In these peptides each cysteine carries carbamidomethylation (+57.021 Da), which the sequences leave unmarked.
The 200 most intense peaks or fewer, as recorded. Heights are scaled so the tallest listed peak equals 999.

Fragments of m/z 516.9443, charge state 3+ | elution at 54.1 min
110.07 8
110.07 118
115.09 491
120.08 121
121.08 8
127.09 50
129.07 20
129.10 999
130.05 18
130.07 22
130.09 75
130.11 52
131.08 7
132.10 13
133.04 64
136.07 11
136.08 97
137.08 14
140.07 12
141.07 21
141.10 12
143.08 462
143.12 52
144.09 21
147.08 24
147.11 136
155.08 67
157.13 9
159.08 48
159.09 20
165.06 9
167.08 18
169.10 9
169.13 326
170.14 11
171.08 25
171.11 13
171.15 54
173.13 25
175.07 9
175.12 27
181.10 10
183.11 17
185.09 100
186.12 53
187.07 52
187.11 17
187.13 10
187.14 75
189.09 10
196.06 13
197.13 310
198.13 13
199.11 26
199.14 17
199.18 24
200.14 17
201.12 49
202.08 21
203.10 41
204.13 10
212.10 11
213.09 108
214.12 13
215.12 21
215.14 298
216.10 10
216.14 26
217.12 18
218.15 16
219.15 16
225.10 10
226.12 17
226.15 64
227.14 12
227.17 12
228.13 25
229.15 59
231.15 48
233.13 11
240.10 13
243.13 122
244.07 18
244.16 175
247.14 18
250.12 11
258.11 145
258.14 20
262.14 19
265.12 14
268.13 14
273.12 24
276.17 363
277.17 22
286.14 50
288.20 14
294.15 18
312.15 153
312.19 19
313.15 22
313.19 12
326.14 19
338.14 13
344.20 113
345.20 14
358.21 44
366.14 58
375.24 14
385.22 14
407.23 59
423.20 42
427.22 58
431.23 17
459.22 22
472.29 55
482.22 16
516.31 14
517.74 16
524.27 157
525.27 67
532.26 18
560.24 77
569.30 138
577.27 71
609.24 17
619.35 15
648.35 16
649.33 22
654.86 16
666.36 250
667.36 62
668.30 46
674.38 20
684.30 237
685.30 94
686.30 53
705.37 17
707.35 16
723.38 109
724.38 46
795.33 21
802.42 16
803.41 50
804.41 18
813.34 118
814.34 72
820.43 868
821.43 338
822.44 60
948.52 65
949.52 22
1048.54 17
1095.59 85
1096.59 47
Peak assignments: y1 = 147.11, y2 = 244.16, y3 = 358.21, y5 = 569.30, y6 = 666.36, y7 = 723.38, y8 = 820.43, y9 = 948.52, y10 = 1095.59, b2 = 143.08, b3 = 258.11, y1-H2O = 129.10, y1-NH3 = 130.09, y2-H2O = 226.15, y2-NH3 = 227.14, y6-NH3 = 649.33, y8-NH3 = 803.41, b3-H2O = 240.10, a2 = 115.09, internal-DPV = 312.15, internal-PNN = 326.14, internal-PVF = 344.20, internal-VFK = 375.24, internal-PPNN = 423.20, internal-DPVF = 459.22, internal-PVFK = 472.29, internal-PGPPNN = 577.27, Imm-F = 120.08, Imm-F 13C = 121.08, b2 13C = 144.09, internal-DPV 13C = 313.15, internal-PVF 13C = 345.20, y6 13C = 667.36, y7 13C = 724.38, y8-NH3 13C = 804.41, y8 13C = 821.43, y8 13C2 = 822.44, y10 13C = 1096.59
Leading candidate: AADPVFKPGPPNNPK
Confidence: 0.99
PTMs: none
Formula: C71H109N19O20
Mass error: +0.9 ppm
Bonds covered: 11 of 14
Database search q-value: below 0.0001
Precursor neutral mass: 1547.811 Da
Stretches of unproven order: P4-V5, P11-N12

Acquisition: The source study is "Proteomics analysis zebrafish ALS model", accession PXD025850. The sample material stems from Danio rerio. Conditions of this sample: material: whole larvae; time: 6 days post fertilization. Digest: trypsin. Instrument used: Q Exactive.